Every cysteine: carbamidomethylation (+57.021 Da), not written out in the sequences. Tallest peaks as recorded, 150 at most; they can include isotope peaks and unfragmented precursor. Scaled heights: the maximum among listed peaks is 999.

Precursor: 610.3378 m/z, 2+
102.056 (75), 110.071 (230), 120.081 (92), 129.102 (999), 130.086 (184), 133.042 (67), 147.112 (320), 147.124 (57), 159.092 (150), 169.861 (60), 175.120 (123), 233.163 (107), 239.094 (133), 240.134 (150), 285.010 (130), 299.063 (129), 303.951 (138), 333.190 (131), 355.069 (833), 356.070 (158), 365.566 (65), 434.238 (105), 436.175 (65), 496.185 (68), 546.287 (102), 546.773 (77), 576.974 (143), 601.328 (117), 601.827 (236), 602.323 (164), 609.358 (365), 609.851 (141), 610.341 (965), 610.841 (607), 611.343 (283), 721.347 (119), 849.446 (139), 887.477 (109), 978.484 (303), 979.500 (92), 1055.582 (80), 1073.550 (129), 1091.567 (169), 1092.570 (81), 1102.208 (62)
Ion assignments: {"102.056": "immonium E", "129.102": "y1-H2O", "130.086": "y1-NH3", "147.112": "y1", "159.092": "immonium W", "333.190": "y2", "434.238": "y3", "546.287": "y9^2", "601.328": "precursor-H2O^2", "601.827": "precursor-NH3^2", "602.323": "precursor-NH3^2 isotope", "721.347": "y6", "849.446": "y7", "887.477": "b8", "978.484": "y8", "1073.550": "b9", "1091.567": "y9", "1092.570": "y9 isotope"}
Sequence: KLEKDTATWK, probability 99%
Backbone bonds with an ion: 7 of 9; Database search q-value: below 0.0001; Species: Mus musculus

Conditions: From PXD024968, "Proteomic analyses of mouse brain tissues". The sample was taken from Mus musculus. Protease for the digest: trypsin. Which instrument and fragmentation? Q Exactive HF and HCD.